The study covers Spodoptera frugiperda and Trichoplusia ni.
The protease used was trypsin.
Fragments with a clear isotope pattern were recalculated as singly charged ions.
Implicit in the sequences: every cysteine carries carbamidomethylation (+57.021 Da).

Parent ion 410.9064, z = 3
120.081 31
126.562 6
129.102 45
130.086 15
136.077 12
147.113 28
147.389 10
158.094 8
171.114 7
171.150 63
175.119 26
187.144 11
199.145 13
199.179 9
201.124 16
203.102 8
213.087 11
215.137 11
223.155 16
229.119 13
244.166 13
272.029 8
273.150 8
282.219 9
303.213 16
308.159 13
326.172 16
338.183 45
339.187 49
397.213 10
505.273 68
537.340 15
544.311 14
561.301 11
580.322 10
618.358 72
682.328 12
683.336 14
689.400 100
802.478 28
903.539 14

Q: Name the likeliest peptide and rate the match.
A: VVETLAISDRK (99%)

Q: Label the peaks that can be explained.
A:
y1-18	129.10
y1-17	130.09
y1	147.11
a2	171.15
internal-TL-28	187.14
b2	199.15
internal-IS	201.12
internal-TL	215.14
internal-VE	229.12
y2	303.21
y4	505.27
y5	618.36
y6	689.40
y7	802.48

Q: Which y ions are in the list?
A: y1, y2, y4, y5, y6 and y7.

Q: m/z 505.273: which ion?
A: The peak at m/z 505.273 is y4: the last 4 residues (SDRK), charge 1+.

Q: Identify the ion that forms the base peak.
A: Identity of m/z 689.400: y6 - the last 6 residues (AISDRK), charge 1+.

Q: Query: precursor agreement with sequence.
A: The calculated value is m/z 410.9066, and the resulting error is -0.5 ppm.